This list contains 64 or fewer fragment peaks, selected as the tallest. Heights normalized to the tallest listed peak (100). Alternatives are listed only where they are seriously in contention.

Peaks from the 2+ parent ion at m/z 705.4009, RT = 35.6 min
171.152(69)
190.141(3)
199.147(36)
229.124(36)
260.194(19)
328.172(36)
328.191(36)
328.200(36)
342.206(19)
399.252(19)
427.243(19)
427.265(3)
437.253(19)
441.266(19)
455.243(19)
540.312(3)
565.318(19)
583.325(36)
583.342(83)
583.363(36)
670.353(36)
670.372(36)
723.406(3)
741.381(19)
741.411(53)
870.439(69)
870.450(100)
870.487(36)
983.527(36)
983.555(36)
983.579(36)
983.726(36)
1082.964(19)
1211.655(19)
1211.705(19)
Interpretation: VVEVIEASPPEIK
Confidence in the match: 99%
PTMs: none
Error: +4.2 ppm
Cleavages seen: 8 of 12
Order not fixed by the main ion series: P9-E11, I12-K13
Annotated peaks: 260.194 y2 | 583.342 y5 | 670.372 y6 | 741.411 y7 | 870.450 y8 | 983.527 y9 | 1211.655 y11 | 199.147 b2 | 328.191 b3 | 427.265 b4 | 565.318 y5-H2O | 723.406 y7-H2O | 171.152 a2 | 342.206 int. EVI | 441.266 int. VEVI

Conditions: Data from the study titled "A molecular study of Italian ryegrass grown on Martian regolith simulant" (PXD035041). Origin (species): Lolium multiflorum. Sample conditions: material: root. The digesting enzyme was trypsin. Analysis was carried out on TripleTOF 6600.